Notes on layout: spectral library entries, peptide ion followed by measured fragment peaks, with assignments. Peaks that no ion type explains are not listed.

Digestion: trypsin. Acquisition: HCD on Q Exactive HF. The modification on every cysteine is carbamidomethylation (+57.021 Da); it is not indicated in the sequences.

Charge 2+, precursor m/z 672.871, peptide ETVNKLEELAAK
m=129.10 h=61 "y1-H2O"
m=130.09 h=33 "y1-NH3"
m=147.11 h=48 "y1"
m=200.14 h=9 "y2-H2O"
m=203.10 h=28 "a2"
m=213.09 h=38 "b2-H2O"
m=218.15 h=51 "y2"
m=231.10 h=27 "b2"
m=256.17 h=18 "internal LAA"
m=289.19 h=36 "y3"
m=312.16 h=25 "b3-H2O"
m=314.17 h=9 "internal ELA"
m=402.27 h=23 "y4"
m=508.29 h=9 "y9++"
m=531.30 h=9 "y5"
m=557.82 h=11 "y10++"
m=608.35 h=11 "y11++"
m=660.36 h=24 "y6"
m=663.87 h=100 "precursor-H2O++"
m=773.44 h=61 "y7"
m=901.53 h=21 "y8"
m=1015.58 h=35 "y9"
Confidence: very strong

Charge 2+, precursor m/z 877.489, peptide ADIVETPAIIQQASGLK
m=147.11 h=4 "y1"
m=213.16 h=4 "internal IV"
m=229.12 h=6 "internal DI"
m=272.16 h=3 "a3"
m=300.16 h=52 "b3"
m=328.19 h=3 "internal DIV"
m=330.16 h=10 "internal VET"
m=399.22 h=16 "b4"
m=404.25 h=4 "y4"
m=475.28 h=3 "y5"
m=500.27 h=5 "a5"
m=528.27 h=14 "b5"
m=563.33 h=11 "y11++"
m=603.35 h=5 "y6"
m=613.86 h=3 "y12++"
m=629.31 h=10 "b6"
m=731.40 h=9 "y7"
m=844.49 h=14 "y8"
m=957.57 h=5 "y9"
m=1125.66 h=100 "y11"
m=1226.71 h=33 "y12"
m=1337.73 h=3 "y13-H2O"
m=1355.75 h=27 "y13"
m=1454.82 h=3 "y14"
Confidence: very strong

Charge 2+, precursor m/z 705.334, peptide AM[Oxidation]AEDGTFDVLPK
m=102.06 h=13 "immonium E"
m=120.08 h=22 "immonium F"
m=129.10 h=46 "y1-H2O"
m=130.09 h=14 "y1-NH3"
m=147.11 h=20 "y1"
m=155.08 h=52 "b2-CH4SO"
m=219.08 h=100 "b2"
m=226.12 h=13 "b3-CH4SO"
m=244.16 h=91 "y2"
m=290.12 h=42 "b3"
m=357.25 h=20 "y3"
m=876.47 h=11 "y8"
m=991.51 h=22 "y9"
m=1120.54 h=22 "y10"
m=1191.59 h=51 "y11"
Confidence: very strong

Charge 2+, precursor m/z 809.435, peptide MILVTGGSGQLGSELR
m=175.12 h=11 "y1"
m=185.16 h=26 "internal LV-CO"
m=213.16 h=8 "internal LV"
m=217.14 h=51 "a2"
m=243.13 h=8 "internal EL"
m=245.13 h=94 "b2"
m=288.20 h=10 "y2"
m=358.22 h=92 "b3"
m=457.28 h=9 "b4"
m=561.30 h=12 "y5"
m=674.38 h=7 "y6"
m=859.46 h=13 "y8"
m=1003.52 h=35 "y10"
m=1060.54 h=72 "y11"
m=1161.59 h=100 "y12"
m=1260.65 h=27 "y13"
m=1373.72 h=9 "y14"
Confidence: very strong